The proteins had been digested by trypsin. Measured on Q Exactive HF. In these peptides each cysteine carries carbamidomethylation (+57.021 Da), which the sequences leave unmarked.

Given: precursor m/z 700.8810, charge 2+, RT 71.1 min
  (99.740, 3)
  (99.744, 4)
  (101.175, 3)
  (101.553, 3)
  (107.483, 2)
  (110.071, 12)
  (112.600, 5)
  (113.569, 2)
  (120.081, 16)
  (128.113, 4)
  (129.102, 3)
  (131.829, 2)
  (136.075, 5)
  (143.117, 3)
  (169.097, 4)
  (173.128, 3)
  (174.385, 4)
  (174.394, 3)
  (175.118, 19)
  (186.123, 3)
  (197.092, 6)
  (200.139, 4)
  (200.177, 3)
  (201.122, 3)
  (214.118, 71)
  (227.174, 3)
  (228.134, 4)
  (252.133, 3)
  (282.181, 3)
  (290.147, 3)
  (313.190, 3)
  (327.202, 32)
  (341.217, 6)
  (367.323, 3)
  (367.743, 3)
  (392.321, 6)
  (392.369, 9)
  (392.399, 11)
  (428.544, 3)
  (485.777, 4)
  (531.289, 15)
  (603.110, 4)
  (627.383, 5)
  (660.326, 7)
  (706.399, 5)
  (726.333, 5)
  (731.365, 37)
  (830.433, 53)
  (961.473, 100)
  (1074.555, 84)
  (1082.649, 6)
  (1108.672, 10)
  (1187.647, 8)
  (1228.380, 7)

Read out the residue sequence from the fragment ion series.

With a charge of 2+, the precursor at m/z 700.8810 amounts to 1399.747 Da as a neutral molecule.

y series, C-terminal residue first, counted from water plus a proton (19.018):
y1 175.118: +156.100 = R
y2 290.147: +115.029 = D
y? 531.289: +241.142 = perhaps L/I + Q (order unknown)
y? 660.326: +129.037 = E
y? 731.365: +71.039 = A
y? 830.433: +99.068 = V
y? 961.473: +131.040 = M
y? 1074.555: +113.082 = L/I
y? 1187.647: +113.092 = L/I
Beyond the last y ion, up to the whole peptide (MH+): 213.11 = perhaps G + R, or N + V (order unknown)

b ions, from the N-terminus, starting at a proton (1.007):
b2 214.118: +213.111 = perhaps G + R, or N + V (order unknown)
b3 327.202: +113.084 = L/I

These singly charged ions give only part of the sequence: <gap 213.111>LLMVAE<gap 241.142>DR. Mass does not tell L from I, so L stands for either.

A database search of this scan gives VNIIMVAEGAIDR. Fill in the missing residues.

213.111 Da is VN, whose residues add up to 213.111.
241.142 Da is GAI, whose residues add up to 241.143.
Whole peptide: calculated 1399.749 Da, measured 1399.747.

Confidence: 99%
Assignments: 175.118 = y1; 186.123 = a2; 197.092 = b2-17; 200.139 = internal NI-28; 214.118 = b2; 227.174 = internal II; 228.134 = internal NI; 290.147 = y2; 327.202 = b3; 341.217 = internal NII; 531.289 = y5; 660.326 = y6; 731.365 = y7; 830.433 = y8; 961.473 = y9; 1074.555 = y10; 1187.647 = y11